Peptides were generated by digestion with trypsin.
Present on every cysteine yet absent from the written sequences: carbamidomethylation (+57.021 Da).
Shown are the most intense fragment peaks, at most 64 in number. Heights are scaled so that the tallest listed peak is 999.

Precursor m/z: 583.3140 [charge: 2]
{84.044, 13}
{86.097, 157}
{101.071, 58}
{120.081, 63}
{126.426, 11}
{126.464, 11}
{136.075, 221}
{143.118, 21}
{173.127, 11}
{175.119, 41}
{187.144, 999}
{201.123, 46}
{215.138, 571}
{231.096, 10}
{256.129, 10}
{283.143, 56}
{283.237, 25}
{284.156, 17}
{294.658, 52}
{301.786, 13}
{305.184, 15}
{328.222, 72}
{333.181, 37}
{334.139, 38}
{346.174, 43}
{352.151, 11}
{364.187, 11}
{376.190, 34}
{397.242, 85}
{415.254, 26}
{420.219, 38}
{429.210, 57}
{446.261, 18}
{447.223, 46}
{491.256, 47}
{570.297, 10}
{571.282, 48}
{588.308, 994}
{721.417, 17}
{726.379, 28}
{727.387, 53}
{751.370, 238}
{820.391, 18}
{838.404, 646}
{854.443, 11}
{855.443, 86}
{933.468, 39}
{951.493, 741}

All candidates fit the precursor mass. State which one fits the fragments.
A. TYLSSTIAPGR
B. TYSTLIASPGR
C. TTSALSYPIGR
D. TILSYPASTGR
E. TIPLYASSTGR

D (TILSYPASTGR).

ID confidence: 99%
What each peak is: 175.12 (y1) | 420.22 (y4) | 491.26 (y5) | 588.31 (y6) | 294.66 (y6++) | 751.37 (y7) | 376.19 (y7++) | 838.40 (y8) | 951.49 (y9) | 215.14 (b2) | 328.22 (b3) | 415.25 (b4) | 570.30 (y6-H2O) | 571.28 (y6-NH3) | 820.39 (y8-H2O) | 933.47 (y9-H2O) | 397.24 (b4-H2O) | 187.14 (a2) | 173.13 (int. LS-CO) | 201.12 (int. LS) | 256.13 (int. PAS) | 346.17 (int. LSY-H2O) | 364.19 (int. LSY) | 86.10 (immonium L/I) | 136.08 (immonium Y)